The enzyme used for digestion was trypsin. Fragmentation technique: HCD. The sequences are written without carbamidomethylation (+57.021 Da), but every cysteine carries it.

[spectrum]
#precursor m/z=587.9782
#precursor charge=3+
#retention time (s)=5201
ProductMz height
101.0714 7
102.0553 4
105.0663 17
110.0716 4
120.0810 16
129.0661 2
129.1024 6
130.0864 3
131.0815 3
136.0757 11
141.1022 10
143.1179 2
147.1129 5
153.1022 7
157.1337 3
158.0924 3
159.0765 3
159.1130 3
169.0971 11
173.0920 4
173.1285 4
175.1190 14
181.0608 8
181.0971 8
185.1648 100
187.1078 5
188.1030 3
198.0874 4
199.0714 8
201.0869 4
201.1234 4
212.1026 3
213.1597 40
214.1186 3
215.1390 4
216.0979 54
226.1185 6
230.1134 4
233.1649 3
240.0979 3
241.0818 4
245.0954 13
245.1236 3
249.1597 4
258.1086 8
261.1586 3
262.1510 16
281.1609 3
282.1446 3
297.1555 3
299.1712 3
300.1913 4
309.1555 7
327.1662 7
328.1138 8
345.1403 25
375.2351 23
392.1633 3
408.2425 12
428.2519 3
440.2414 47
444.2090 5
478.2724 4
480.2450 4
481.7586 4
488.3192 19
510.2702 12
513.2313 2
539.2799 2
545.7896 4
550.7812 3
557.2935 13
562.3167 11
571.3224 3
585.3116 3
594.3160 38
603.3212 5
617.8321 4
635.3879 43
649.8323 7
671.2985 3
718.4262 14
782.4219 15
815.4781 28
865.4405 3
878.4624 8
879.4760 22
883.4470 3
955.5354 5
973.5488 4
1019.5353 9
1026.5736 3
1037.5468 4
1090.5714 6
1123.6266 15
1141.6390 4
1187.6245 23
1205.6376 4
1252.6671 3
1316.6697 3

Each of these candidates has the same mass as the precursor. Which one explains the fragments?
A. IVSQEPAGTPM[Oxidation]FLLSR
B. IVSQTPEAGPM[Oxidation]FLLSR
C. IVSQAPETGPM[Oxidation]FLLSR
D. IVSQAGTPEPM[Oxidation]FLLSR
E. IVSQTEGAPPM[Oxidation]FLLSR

IVSQEPAGTPM[Oxidation]FLLSR, listed as A. Tally of matched b and y ions: 16 for A, 12 for B, 13 for C, 12 for D and 12 for E.

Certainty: secure
Identified fragments: 175.12 y1, 262.15 y2, 375.24 y3, 488.32 y4, 635.39 y5, 782.42 y6, 879.48 y7, 440.24 y7²⁺, 1037.55 y9, 1205.64 y11, 603.32 y11²⁺, 213.16 b2, 300.19 b3, 428.25 b4, 557.29 b5, 883.45 b9, 158.09 y1-NH3, 245.12 y2-NH3, 718.43 y6-CH4SO, 815.48 y7-CH4SO, 408.24 y7-CH4SO²⁺, 481.76 y8-H2O²⁺, 973.55 y9-CH4SO, 1019.54 y9-H2O, 510.27 y9-H2O²⁺, 1090.57 y10-H2O, 545.79 y10-H2O²⁺, 1141.64 y11-CH4SO, 1187.62 y11-H2O, 571.32 y11-CH4SO²⁺, 594.32 y11-H2O²⁺, 1316.67 y12-H2O, 539.28 b5-H2O, 865.44 b9-H2O, 185.16 a2, 129.07 int(AG), 131.08 int(GT-CO), 141.10 int(PA-CO), 159.08 int(GT), 159.11 int(VS-CO), 169.10 int(PA), 173.13 int(LS-CO), 187.11 int(VS), 188.10 int(SQ-CO), 198.09 int(SQ-H2O), 201.12 int(LS), 212.10 int(AGT-H2O), 216.10 int(SQ), 226.12 int(PAG), 230.11 int(AGT), 233.16 int(FL-CO), 240.10 int(QE-H2O), 245.10 int(PM[Oxidation]), 258.11 int(QE), 261.16 int(FL), 327.17 int(PAGT), 345.14 int(SQE), 392.16 int(PM[Oxidation]F), 444.21 int(VSQE), 101.07 immonium Q, 102.06 immonium E, 120.08 immonium F